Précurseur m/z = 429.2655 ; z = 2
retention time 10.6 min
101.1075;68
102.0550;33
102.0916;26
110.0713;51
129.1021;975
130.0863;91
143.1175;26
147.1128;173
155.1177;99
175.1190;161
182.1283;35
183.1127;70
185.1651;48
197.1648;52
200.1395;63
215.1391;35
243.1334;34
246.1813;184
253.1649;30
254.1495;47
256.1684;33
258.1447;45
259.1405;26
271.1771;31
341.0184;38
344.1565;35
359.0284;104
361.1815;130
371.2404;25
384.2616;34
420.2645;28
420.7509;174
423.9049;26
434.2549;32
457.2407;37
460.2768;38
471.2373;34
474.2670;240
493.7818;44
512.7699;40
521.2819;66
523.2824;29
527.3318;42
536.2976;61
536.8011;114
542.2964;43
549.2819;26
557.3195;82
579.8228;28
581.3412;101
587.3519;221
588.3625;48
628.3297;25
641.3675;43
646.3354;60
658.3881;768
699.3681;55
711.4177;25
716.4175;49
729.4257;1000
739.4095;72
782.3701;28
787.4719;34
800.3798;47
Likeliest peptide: KAALLGER
P(correct): 99%
Mods: none | Molecular formula: C37H68N12O11 | Precursor error: +4.0 ppm | Intensity explained: 49% | Bond coverage: 6 of 7 | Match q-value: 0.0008 | Protein match: Aldose 1-epimerase (Amuc_1309, B2URP8) | Species: Akkermansia muciniphila | Precursor neutral mass: 856.516 Da | Order not fixed by the main ion series: G6-E7
Ions assigned: 729.4257: y7; 658.3881: y6; 474.2670: y4; 587.3519: y5; 420.7509: parent-NH3++; 175.1190: y1; 361.1815: y3; 183.1127: b2-NH3; 101.1075: a1; 200.1395: b2; 254.1495: b3-NH3; 641.3675: y6-NH3; 457.2407: y4-NH3; 182.1283: b2-H2O; 344.1565: y3-NH3; 384.2616: b4; 102.0550: immonium E; 271.1771: b3; 253.1649: b3-H2O; 711.4177: y7-H2O

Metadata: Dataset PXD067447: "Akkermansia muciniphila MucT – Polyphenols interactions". The sample is from Akkermansia muciniphila ATCC BAA-835. Recorded for this sample: strain: MucT (ATCC BAA-835); material: cells; medium: basal medium; treatment: vehicle control; time: 12 h. The protein sample was treated with trypsin for digestion. The instrument in this experiment was Orbitrap Exploris 480; ions were fragmented by HCD.